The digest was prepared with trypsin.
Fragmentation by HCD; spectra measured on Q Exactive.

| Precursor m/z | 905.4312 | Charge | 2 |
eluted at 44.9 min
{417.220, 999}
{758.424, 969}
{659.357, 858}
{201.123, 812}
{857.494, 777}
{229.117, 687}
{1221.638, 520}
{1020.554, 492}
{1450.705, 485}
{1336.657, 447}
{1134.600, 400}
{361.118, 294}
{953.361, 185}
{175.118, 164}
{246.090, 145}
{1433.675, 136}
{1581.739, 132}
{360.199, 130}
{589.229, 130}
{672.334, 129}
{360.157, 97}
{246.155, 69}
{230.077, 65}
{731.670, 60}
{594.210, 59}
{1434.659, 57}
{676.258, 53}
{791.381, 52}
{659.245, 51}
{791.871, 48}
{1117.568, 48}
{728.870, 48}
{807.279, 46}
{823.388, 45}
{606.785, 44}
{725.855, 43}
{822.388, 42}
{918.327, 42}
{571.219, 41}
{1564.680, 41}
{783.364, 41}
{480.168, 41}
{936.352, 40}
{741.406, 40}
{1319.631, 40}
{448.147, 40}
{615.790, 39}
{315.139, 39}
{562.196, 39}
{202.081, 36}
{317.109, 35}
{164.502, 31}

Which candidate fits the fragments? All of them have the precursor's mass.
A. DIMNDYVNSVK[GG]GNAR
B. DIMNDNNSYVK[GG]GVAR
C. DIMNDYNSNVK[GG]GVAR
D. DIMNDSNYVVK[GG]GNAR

(D)
How many b and y ions match? 16 for A, 12 for B, 14 for C and 20 for D.

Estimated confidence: very high, 99%
Fragment assignments: 175.118 [y1+] | 246.155 [y2+] | 360.199 [y3+] | 417.220 [y4+] | 659.357 [y5+] | 758.424 [y6+] | 857.494 [y7+] | 1020.554 [y8+] | 1134.600 [y9+] | 1221.638 [y10+] | 1336.657 [y11+] | 1450.705 [y12+] | 725.855 [y12++] | 1581.739 [y13+] | 791.381 [y13++] | 229.117 [b2+] | 360.157 [b3+] | 589.229 [b5+] | 676.258 [b6+] | 953.361 [b8+] | 741.406 [y6-NH3+] | 1117.568 [y9-NH3+] | 1319.631 [y11-NH3+] | 1433.675 [y12-NH3+] | 571.219 [b5-H2O+] | 201.123 [a2+] | 202.081 [SN internal] | 230.077 [ND internal] | 246.090 [MN internal] | 317.109 [NDS internal] | 361.118 [MND internal] | 448.147 [MNDS internal] | 480.168 [DSNY internal]